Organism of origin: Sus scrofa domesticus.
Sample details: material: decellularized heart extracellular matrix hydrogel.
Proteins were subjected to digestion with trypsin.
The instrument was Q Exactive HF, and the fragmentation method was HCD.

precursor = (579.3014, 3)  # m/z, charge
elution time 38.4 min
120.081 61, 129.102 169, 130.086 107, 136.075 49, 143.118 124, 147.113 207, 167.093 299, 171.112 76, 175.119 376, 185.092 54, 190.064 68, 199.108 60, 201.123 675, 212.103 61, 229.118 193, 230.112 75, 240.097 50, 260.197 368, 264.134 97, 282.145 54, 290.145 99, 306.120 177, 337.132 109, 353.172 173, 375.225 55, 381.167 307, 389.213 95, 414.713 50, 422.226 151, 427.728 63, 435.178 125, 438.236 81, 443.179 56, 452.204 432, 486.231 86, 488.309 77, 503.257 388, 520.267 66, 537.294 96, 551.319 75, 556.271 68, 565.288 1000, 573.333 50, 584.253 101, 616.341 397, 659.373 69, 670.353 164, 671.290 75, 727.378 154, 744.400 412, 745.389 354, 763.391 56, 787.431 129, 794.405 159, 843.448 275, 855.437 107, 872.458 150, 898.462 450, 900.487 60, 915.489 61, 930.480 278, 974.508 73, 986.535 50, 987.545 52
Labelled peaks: {"175.119": "y1 +R", "290.145": "y2 +D", "389.213": "y3 +V", "503.257": "y4 +N", "616.341": "y5 +L", "744.400": "y6 +Q", "872.458": "y7 +Q", "381.167": "b2 +[Carbamidomethyl]-HW", "452.204": "b3 +A", "565.288": "b4 +I", "763.391": "b6 +PT", "486.231": "y4-NH3", "727.378": "y6-NH3", "855.437": "y7-NH3", "427.728": "y7-H2O^2", "167.093": "a1", "353.172": "a2", "537.294": "a4", "171.112": "int. PT-CO", "199.108": "int. PT", "212.103": "int. TQ-H2O", "230.112": "int. TQ", "556.271": "int. PTTQQ"}
Sequence: [Carbamidomethyl]-HWAIPTTQQLNVDR [weak, 60%]; H[Carbamidomethyl]WAIPTTQQLNVDR [very weak, 15%]